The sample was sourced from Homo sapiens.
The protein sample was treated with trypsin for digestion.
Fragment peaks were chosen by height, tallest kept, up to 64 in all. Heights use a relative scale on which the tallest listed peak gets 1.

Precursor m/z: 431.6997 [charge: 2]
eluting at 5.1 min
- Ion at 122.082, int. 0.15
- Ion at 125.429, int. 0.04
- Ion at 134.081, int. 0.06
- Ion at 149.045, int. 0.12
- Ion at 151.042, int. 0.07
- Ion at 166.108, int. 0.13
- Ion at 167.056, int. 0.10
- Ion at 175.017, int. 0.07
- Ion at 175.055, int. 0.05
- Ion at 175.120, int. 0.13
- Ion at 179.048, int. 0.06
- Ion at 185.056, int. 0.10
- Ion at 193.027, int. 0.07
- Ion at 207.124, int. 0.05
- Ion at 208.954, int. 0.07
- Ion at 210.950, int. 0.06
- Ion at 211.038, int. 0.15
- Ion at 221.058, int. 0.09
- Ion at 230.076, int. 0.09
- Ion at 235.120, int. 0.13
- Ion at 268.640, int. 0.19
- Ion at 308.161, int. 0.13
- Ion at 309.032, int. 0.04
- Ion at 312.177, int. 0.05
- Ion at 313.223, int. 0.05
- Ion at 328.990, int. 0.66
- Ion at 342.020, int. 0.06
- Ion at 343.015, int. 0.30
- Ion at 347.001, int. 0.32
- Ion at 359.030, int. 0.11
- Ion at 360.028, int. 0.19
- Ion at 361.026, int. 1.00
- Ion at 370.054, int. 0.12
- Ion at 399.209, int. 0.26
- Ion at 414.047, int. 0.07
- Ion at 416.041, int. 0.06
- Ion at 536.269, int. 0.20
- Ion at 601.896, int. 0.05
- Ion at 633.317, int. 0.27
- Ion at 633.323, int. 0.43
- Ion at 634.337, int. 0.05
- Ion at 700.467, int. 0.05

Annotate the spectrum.
mz,ion
175.120,y1 +R
312.177,y2 +H
399.209,y3 +S
536.269,y4 +H
268.640,y4++
633.323,y5 +P
230.076,b2 +DN
308.161,y5-H2O++

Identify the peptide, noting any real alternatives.
DNPHSHR
How sure: 99%
Competing matches: nothing close

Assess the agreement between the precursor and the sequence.
The calculated value is m/z 431.6994, and the resulting error is +0.8 ppm.

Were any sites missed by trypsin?
None present.